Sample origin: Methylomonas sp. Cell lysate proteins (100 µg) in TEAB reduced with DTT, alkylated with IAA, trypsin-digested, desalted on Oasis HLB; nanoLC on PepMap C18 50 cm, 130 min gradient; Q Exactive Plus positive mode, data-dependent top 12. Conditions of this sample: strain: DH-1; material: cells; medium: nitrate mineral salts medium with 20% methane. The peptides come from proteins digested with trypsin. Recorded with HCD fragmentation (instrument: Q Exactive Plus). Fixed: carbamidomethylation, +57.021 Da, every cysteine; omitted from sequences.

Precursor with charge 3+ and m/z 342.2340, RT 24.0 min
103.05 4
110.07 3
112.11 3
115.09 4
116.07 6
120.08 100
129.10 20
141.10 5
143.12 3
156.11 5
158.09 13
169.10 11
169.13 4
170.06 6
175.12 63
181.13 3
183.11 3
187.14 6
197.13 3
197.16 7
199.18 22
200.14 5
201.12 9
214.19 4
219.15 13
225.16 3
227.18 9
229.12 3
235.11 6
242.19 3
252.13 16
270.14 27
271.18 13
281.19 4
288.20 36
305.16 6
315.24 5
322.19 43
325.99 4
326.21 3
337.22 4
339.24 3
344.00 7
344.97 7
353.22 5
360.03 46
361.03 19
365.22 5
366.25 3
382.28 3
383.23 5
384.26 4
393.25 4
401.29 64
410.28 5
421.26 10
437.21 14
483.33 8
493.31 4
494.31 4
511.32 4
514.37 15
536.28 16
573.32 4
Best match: KIPATILLR, confident, 99%
PTMs: none; Theoretical neutral mass: 1023.6805 Da; Cleavages seen: 7 of 8; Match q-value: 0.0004; Residues whose order the peaks leave open: K1-I2
Assignments: 401.29 [y3], 175.12 [y1], 288.20 [y2], 270.14 [internal PAT], 252.13 [internal PAT-18], 514.37 [y4], 158.09 [y1-17], 271.18 [y2-17], 483.33 [a5], 410.28 [b4], 383.23 [internal IPAT], 493.31 [b5-18], 214.19 [a2], 511.32 [b5], 384.26 [y3-17], 393.25 [b4-17], 242.19 [b2], 382.28 [a4], 197.13 [b4-17^2], 339.24 [b3], 225.16 [b2-17]